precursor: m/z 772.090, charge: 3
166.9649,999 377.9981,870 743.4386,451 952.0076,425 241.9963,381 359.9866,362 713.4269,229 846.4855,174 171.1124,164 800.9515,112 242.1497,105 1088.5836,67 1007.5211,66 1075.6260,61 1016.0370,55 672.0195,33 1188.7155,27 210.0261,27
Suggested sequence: VALQGNMDPTVLYAKPEAIRK
Confidence in the match: 0.90
Protein: Uroporphyrinogen decarboxylase (hemE, Q88CV6)
Taxon: Pseudomonas putida
Order taken from the database: V1-A2, G5-M7, P9-V11, Y13-K15, P16-K21
Matched peaks:
b2: 171.1124
y6: 713.4269
y13++: 743.4386
y14++: 800.9515
y17++: 952.0076
y18-NH3++: 1007.5211
y18++: 1016.0370
y9: 1075.6260
y10: 1188.7155

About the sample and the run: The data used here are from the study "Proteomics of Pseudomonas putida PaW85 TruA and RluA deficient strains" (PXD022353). The sample analysed here came from Pseudomonas putida KT2440. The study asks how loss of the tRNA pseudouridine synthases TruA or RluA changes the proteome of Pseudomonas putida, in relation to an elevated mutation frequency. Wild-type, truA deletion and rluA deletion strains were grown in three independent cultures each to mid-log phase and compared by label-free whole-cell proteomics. Conditions of this sample: strain: PaW85 (KT2440 isogenic); material: whole cells; genotype: truA deletion; medium: M9 glucose + casamino acids; time: mid-log phase. Digestion enzyme: trypsin. Spectra from LTQ Orbitrap XL.